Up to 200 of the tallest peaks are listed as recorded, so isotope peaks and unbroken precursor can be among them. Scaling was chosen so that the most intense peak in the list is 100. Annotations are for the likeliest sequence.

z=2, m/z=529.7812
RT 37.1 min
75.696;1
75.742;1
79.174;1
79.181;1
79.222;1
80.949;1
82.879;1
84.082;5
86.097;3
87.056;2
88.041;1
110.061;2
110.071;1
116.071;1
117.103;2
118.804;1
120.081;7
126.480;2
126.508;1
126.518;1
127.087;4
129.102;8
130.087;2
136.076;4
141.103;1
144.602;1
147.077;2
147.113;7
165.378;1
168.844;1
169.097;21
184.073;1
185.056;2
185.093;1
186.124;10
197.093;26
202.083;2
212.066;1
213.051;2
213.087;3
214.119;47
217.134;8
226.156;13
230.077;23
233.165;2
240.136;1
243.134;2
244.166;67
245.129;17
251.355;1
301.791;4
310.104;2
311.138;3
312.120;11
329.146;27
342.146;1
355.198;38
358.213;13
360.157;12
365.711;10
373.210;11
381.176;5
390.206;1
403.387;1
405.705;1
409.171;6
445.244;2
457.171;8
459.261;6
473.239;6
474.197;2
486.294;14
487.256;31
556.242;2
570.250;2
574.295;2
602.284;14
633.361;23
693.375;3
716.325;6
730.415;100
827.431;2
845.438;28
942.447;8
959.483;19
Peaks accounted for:
mz,ion
147.11,y1 +K
244.17,y2 +P
373.21,y3 +E
486.29,y4 +I
633.36,y5 +F
730.42,y6 +P
365.71,y6++
845.44,y7 +D
959.48,y8 +N
214.12,b2 +VN
329.15,b3 +D
129.10,y1-H2O
130.09,y1-NH3
226.16,y2-H2O
355.20,y3-H2O
827.43,y7-H2O
197.09,b2-NH3
311.14,b3-H2O
312.12,b3-NH3
409.17,b4-NH3
556.24,b5-NH3
186.12,a2
185.09,internal DP-CO
202.08,internal ND-CO
213.09,internal DP
217.13,internal PF-CO
230.08,internal ND
243.13,internal IE
245.13,internal PF
358.21,internal PFI
360.16,internal DPF
390.21,internal FIE
473.24,internal DPFI
474.20,internal NDPF
487.26,internal PFIE
84.08,imm(K-NH3)
86.10,imm(L/I)
87.06,imm(N)
88.04,imm(D)
120.08,imm(F)
Shortlist:
1. VNDPFIEPK (high)
Elemental formula: C49H75N11O15
Calculated mass: 1057.5444 Da
Explained intensity: 83%
Bonds covered: 8 of 8
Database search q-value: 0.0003
Taxon: Sordaria macrospora
Measured neutral mass: 1057.548 Da
Cleavage: one end was not made by the enzyme

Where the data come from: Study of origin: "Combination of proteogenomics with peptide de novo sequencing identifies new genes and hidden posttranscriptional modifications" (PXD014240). The sample material stems from Sordaria macrospora. Sample conditions: strain: R19027 (wild type); genotype: wild type; genome: PRJNA391581; material: mycelium; time: 7 days; medium: BMM liquid medium; method: trypsin digestion, pH 8. The protein sample was treated with trypsin for digestion.